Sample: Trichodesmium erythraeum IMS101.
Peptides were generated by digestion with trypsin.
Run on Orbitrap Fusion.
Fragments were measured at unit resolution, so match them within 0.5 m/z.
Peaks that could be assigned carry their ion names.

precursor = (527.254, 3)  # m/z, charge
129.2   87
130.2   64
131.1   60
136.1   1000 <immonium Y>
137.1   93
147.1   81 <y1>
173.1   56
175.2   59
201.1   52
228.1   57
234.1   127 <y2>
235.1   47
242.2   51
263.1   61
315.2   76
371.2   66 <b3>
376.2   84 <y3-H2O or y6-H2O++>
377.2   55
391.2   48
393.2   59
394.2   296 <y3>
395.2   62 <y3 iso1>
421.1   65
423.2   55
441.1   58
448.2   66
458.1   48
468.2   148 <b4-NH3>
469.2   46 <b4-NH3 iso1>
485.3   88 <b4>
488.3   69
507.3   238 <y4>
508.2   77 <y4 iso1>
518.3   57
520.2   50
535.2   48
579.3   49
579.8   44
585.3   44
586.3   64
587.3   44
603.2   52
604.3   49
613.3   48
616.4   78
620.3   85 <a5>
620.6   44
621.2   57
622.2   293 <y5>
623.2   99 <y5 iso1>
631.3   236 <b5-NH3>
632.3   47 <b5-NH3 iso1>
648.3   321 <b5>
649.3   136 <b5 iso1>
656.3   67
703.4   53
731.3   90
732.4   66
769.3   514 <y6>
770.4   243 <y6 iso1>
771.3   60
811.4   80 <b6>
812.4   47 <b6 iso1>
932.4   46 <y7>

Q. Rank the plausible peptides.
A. KEINYYFDIC[Carbamidomethyl]SK, 99%

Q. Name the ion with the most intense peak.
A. The ion at m/z 136.1 is immonium Y, corresponding to the immonium ion of tyrosine.